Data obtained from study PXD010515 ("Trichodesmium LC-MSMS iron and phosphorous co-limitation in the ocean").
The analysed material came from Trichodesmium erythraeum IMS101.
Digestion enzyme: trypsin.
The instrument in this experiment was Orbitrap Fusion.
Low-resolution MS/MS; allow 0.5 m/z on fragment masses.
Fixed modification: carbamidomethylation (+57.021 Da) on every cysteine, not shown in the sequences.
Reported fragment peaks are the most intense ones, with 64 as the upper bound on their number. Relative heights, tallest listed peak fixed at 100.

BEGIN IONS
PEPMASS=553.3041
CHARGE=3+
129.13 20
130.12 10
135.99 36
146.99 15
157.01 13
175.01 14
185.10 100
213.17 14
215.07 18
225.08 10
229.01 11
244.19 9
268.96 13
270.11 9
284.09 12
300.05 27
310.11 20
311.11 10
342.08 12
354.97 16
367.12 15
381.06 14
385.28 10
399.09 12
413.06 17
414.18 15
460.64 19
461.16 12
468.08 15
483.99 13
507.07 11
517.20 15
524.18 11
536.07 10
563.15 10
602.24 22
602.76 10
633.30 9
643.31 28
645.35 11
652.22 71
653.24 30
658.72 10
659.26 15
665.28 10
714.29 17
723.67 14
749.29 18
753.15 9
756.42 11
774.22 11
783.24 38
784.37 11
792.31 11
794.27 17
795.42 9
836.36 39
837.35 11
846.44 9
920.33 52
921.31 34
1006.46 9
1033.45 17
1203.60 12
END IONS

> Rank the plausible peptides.
LVELGLIHMPSSAYK (99%)

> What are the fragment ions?
135.99 imm(Y)
146.99 y1
185.10 a2
213.17 b2
310.11 y2
342.08 b3
381.06 y3
460.64 y8(2+)
468.08 y4
517.20 y9(2+)
602.24 y11(2+)
652.22 y6
653.24 y6 iso1
659.26 y12(2+)
756.42 b14(2+)
783.24 y7
784.37 y7 iso1
920.33 y8
921.31 y8 iso1
1006.46 b9
1033.45 y9
1203.60 y11